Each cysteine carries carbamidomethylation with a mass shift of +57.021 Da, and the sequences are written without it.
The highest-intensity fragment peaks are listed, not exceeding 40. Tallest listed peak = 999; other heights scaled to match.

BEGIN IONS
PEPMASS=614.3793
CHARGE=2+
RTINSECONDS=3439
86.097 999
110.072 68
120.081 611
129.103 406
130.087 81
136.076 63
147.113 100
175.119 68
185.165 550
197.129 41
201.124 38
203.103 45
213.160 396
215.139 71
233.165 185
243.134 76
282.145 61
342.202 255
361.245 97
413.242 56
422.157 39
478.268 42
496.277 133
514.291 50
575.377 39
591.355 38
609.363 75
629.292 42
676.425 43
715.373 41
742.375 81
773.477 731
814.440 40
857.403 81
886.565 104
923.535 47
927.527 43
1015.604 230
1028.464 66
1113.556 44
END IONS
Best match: VIEIPTTITIK, probability 99%
Chemical formula: C57H102N12O17 | Calculated monoisotopic mass: 1226.7486 Da | Matched intensity: 70% | Backbone bonds with an ion: 7 of 10 | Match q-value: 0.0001
Ion assignments: 86.097 is immonium L/I; 129.103 is y(1)-H2O; 130.087 is y(1)-NH3; 147.113 is y(1); 185.165 is a(2); 197.129 is internal TI-H2O; 203.103 is internal TT; 213.160 is b(2); 215.139 is internal TI; 243.134 is internal IE; 342.202 is b(3); 361.245 is y(3); 413.242 is internal IPTT; 514.291 is internal PTTIT; 575.377 is y(5); 676.425 is y(6); 773.477 is y(7); 886.565 is y(8); 1015.604 is y(9)

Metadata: Origin (species): Schistosoma mansoni. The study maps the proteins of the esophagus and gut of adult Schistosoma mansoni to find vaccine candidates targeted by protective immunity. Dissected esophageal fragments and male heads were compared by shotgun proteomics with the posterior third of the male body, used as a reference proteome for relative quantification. Experimental condition: material: esophageal fragment; time: adult, 45 days after mouse infection. Peptides were generated by digestion with trypsin.